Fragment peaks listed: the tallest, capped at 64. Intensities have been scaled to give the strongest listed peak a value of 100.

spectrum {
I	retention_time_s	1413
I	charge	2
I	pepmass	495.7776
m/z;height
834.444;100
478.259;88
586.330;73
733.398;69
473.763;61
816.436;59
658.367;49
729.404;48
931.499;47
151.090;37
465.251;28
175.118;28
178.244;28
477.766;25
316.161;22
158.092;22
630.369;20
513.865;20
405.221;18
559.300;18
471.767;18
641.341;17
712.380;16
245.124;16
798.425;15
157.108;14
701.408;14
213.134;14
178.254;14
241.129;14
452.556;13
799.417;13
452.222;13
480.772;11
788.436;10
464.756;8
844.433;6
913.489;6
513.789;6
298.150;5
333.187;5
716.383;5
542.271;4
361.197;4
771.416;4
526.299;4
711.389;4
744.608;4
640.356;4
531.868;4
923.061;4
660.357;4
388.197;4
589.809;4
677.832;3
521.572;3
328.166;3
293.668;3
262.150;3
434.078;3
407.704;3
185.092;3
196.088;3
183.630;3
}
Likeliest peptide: RTFPGVASR (confidence 99%)
Modifications: none; Calculated mass: 989.5407 Da; Explained intensity: 57%; Bonds covered: 7 of 8; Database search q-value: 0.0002; Protein match: Cell division cycle-associated protein 7 (CDCA7, Q9BWT1); Position in protein: 162-170; Species: Homo sapiens; Measured neutral mass: 989.541 Da
Assignments: y1-H2O at 157.108, y1-NH3 at 158.092, y1 at 175.118, b2-NH3 at 241.129, y2-NH3 at 245.124, y2 at 262.150, y6 2+ at 293.668, y3-NH3 at 316.161, y3 at 333.187, b3-NH3 at 388.197, b3 at 405.221, b5-NH3 at 542.271, b5 at 559.300, y6 at 586.330, a6 at 630.369, b6-H2O at 640.356, b6-NH3 at 641.341, b6 at 658.367, a7 at 701.408, b7-H2O at 711.389, b7-NH3 at 712.380, b7 at 729.404, y7 at 733.398, a8 at 788.436, b8-H2O at 798.425, b8-NH3 at 799.417, b8 at 816.436, y8 at 834.444

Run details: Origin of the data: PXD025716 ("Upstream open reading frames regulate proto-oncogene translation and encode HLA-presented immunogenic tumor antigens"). Organism: Homo sapiens. Recorded for this sample: material: CD34-enriched hematopoietic progenitor cells from mobilized blood; clinical group: benign (no hematological malignancy); extract: HLA class I peptides (W6/32 immunoaffinity); method: nano-LC-MS/MS, Orbitrap Fusion Lumos, CID, positive. Undigested sample; no protease applied. The method of fragmentation was CID.